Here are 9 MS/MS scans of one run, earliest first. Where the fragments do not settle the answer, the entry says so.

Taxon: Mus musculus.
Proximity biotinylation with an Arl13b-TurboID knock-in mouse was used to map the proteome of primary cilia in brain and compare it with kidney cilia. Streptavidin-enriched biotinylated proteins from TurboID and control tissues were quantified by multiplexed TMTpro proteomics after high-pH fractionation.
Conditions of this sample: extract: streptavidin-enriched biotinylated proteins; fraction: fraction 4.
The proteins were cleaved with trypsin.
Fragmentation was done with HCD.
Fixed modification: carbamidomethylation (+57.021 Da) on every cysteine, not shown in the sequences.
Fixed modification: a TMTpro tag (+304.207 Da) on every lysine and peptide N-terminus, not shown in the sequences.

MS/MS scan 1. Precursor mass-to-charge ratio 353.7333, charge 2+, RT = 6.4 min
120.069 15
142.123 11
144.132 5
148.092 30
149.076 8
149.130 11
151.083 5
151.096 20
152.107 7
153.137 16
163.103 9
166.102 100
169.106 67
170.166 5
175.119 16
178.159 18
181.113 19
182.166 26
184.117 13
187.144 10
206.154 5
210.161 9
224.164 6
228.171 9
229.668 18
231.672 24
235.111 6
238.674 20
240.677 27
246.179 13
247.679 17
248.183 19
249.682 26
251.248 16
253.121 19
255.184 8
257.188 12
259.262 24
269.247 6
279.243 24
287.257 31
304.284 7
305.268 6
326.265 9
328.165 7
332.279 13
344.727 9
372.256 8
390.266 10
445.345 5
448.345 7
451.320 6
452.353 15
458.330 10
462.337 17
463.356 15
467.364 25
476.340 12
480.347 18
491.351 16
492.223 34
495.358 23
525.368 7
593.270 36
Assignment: unknown

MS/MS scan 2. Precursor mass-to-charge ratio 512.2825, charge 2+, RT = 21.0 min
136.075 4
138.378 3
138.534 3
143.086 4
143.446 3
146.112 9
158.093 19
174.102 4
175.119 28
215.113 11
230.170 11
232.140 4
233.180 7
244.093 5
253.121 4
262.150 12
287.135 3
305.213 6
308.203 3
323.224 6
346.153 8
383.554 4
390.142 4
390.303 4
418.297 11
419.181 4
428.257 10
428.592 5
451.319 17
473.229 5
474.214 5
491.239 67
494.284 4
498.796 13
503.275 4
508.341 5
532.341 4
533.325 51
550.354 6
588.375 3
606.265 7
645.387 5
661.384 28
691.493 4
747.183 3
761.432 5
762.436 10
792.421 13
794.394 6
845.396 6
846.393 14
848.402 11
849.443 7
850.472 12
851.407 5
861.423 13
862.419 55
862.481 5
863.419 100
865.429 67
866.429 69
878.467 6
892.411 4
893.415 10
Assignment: no confident match

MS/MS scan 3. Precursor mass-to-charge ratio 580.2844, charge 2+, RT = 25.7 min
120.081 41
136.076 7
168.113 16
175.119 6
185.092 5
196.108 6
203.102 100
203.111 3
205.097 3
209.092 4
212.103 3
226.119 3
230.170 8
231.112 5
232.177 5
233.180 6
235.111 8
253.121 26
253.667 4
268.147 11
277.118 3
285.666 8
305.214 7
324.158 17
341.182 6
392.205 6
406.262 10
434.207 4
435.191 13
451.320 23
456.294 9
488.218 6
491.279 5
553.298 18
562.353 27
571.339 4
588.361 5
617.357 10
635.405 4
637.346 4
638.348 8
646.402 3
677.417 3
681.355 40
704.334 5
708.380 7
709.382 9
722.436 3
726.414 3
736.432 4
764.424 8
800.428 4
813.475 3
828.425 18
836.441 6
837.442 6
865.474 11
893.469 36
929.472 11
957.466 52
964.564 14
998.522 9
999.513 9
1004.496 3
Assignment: unknown

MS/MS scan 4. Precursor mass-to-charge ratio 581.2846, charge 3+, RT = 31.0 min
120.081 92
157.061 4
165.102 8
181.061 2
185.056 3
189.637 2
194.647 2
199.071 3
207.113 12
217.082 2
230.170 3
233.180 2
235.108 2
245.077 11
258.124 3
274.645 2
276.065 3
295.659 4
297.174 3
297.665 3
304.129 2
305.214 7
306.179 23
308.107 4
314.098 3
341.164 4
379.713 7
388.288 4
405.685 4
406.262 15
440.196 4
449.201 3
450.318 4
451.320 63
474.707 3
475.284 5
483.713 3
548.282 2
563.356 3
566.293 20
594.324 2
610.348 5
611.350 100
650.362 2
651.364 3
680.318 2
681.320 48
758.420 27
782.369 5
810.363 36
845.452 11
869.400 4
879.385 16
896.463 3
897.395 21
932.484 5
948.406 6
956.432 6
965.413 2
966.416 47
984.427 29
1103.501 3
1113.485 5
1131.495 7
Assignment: TCDESSFCK
Conf.: 0.99
Fragment annotation: 611.350 (y2), 120.081 (imm(F)), 451.320 (y1), 681.320 (b3), 966.416 (b6-H2O), 810.363 (b4), 984.427 (b6), 758.420 (y3), 306.179 (y2 2+), 897.395 (b5), 566.293 (b2), 879.385 (b5-H2O), 406.262 (b1), 207.113 (internal SF-CO), 245.077 (internal DE), 845.452 (y4), 379.713 (y3 2+), 305.214 (intact tag), 1131.495 (b7), 956.432 (a6), 782.369 (a4), 1113.485 (b7-H2O), 932.484 (y5), 308.107 (internal FC), 869.400 (a5), 297.665 (y2-NH3 2+), 1103.501 (a7), 199.071 (internal ES-H2O), 276.065 (internal CD), 594.324 (y2-NH3), 235.108 (internal SF), 217.082 (internal ES), 548.282 (b2-H2O)

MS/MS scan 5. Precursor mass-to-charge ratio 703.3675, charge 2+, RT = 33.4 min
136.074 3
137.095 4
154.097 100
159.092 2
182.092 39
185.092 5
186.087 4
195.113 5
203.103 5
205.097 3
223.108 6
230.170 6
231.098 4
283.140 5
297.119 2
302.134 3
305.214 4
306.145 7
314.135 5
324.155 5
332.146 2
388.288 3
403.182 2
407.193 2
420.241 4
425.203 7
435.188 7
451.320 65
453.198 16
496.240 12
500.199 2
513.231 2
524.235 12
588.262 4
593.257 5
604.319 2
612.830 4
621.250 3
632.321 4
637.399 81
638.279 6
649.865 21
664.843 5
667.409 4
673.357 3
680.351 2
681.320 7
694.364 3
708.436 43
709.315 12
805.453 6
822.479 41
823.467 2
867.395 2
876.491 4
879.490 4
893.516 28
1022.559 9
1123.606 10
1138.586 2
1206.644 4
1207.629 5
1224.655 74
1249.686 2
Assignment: unknown

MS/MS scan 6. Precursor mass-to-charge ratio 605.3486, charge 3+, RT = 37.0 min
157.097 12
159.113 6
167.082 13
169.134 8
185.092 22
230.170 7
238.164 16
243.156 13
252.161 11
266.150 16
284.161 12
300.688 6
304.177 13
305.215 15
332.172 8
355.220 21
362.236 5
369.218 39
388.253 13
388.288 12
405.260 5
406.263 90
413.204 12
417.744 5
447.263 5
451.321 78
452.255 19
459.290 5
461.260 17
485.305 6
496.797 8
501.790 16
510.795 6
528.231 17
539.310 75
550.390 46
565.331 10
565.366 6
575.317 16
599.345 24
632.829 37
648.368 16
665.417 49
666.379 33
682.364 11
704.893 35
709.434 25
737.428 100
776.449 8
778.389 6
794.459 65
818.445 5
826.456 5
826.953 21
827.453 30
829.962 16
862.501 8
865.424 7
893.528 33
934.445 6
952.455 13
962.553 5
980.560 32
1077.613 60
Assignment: TPPHPSVEDVK
Conf.: 0.99
Fragment annotation: 737.428 (b4), 406.263 (b1), 451.321 (y1), 539.310 (y7 2+), 794.459 (y4), 1077.613 (y7), 665.417 (y3), 550.390 (y2), 369.218 (b4 2+), 632.829 (b9 2+), 704.893 (y10 2+), 893.528 (y5), 980.560 (y6), 709.434 (a4), 599.345 (precursor-H2O 3+), 185.092 (internal PS), 452.255 (b6-H2O 2+), 528.231 (internal PSVED), 461.260 (b6 2+), 266.150 (internal PSV-H2O), 501.790 (b7-H2O 2+), 575.317 (b8 2+), 305.215 (intact tag), 167.082 (internal PS-H2O), 284.161 (internal PSV), 413.204 (internal PSVE), 157.097 (internal PS-CO), 682.364 (b10 2+), 332.172 (internal PPH), 776.449 (y4-H2O), 510.795 (b7 2+), 485.305 (b2-H2O), 447.263 (y5 2+), 962.553 (y6-H2O), 417.744 (b5 2+)

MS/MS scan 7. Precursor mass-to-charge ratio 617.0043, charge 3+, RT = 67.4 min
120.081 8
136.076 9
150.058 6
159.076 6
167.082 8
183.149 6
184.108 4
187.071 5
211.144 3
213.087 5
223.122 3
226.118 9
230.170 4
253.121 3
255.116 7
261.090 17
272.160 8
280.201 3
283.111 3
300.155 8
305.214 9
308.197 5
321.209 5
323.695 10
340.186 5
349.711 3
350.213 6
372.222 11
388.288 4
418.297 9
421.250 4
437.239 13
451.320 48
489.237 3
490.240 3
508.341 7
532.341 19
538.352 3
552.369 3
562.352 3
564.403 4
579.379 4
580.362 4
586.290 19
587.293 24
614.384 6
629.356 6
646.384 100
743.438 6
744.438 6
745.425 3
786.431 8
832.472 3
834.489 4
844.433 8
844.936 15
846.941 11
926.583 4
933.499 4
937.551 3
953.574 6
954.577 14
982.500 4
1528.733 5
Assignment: no confident match

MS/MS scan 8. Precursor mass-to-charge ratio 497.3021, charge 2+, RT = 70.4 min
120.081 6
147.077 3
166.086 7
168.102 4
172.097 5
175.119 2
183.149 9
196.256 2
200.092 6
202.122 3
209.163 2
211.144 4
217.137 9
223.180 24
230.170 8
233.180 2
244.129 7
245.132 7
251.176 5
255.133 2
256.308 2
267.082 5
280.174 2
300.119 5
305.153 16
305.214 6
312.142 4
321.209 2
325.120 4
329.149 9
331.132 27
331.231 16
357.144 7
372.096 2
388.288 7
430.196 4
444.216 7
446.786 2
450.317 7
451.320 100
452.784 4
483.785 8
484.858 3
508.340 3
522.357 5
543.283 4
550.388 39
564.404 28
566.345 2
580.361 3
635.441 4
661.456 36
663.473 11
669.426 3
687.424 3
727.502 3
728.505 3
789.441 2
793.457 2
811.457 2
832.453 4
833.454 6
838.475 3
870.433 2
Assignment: no confident match

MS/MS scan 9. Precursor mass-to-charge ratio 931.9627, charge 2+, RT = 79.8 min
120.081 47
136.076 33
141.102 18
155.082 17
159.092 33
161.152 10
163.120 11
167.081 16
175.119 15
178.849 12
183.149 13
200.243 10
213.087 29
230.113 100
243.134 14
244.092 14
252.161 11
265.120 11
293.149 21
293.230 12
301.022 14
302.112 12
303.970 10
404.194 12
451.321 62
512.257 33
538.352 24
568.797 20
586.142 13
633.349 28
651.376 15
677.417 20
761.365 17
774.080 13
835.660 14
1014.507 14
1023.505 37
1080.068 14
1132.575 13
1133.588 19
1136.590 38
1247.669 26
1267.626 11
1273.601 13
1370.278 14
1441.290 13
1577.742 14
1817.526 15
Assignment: unknown